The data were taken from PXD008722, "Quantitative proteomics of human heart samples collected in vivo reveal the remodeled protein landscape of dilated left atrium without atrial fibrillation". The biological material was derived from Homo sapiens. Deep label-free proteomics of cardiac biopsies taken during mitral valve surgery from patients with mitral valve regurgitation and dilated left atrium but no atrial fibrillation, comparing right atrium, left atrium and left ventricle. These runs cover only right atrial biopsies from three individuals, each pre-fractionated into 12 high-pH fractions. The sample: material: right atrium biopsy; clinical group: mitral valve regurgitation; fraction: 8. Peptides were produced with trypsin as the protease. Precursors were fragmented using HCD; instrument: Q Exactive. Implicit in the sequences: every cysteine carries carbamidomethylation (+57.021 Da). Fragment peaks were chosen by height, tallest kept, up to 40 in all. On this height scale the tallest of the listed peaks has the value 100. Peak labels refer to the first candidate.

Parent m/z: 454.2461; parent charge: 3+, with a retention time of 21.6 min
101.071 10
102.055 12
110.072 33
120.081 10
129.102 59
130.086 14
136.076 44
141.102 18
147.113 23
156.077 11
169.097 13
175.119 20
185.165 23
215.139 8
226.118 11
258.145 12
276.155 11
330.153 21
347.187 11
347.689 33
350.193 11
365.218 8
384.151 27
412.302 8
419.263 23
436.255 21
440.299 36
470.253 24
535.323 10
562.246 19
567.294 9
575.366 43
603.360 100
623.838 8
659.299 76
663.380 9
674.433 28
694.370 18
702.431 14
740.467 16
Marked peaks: y(1) +K = 147.113, y(2) +E = 276.155, y(5) +GND = 562.246, y(6) +P = 659.299, y(6)^2 = 330.153, y(10)^2 = 567.294, b(4) = 440.299, b(5) +Y = 603.360, b(6) +V = 702.431, y(1)-H2O = 129.102, y(1)-NH3 = 130.086, y(2)-H2O = 258.145, a(4) = 412.302, a(5) = 575.366, a(6) = 674.433, PGND internal = 384.151, immonium E = 102.055, immonium Y = 136.076
First choice: RAVLYVPGNDEK (confidence 99%)
Mods: none
Share of listed intensity explained: 61%
Backbone bonds with an ion: 7 of 11
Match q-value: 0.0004
From protein: Citramalyl-CoA lyase, mitochondrial (CLYBL, Q8N0X4)
Residues: 46-57
Species: Homo sapiens
Neutral mass: 1359.716 Da
Order not shown by the fragments: R1-A2, V3-L4, G8-D10